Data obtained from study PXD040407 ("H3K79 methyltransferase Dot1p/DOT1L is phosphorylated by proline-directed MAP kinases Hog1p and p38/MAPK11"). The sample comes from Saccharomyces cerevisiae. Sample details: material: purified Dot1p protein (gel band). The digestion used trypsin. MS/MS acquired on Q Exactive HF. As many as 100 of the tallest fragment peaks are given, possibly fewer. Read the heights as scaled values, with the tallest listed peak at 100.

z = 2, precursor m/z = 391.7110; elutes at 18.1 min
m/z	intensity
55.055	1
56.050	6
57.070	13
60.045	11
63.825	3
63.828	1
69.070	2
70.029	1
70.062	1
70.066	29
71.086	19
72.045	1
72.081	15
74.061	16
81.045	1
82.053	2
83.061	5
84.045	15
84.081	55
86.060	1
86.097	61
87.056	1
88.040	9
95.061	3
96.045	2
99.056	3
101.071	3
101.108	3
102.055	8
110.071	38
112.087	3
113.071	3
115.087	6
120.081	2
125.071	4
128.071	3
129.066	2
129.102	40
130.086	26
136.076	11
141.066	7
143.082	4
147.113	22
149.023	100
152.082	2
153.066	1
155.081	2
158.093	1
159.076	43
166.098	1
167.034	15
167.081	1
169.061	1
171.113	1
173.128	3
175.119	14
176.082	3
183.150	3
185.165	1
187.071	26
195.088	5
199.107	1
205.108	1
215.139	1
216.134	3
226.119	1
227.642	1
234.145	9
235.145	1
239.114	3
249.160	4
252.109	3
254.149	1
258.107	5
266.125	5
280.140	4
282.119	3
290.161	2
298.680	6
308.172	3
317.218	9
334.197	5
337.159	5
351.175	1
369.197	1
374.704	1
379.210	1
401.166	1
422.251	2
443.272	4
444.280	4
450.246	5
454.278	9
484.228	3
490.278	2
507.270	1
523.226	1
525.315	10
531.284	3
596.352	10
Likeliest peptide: DAAAHGLK (confident)
PTMs: none; Chemical formula: C33H55N11O11; Theoretical neutral mass: 781.4083 Da; Precursor mass error: -1.0 ppm; Explained intensity: 48%; Backbone bonds with an ion: 7 of 7; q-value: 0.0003; Order taken from the database: none
Peak labels: 84.081 immonium K-NH3; 86.097 immonium L/I; 88.040 a1; 101.108 immonium K; 110.071 immonium H; 129.102 y1-H2O; 130.086 y1-NH3; 147.113 y1; 159.076 a2; 169.061 b2-H2O; 187.071 b2; 227.642 y4^2; 258.107 b3; 266.125 int(AHG); 280.140 int(AAH); 298.680 y6^2; 308.172 int(HGL); 317.218 y3; 334.197 y7^2; 337.159 int(AAHG); 351.175 int(AAAH); 379.210 int(AHGL); 454.278 y4; 523.226 b6; 525.315 y5; 596.352 y6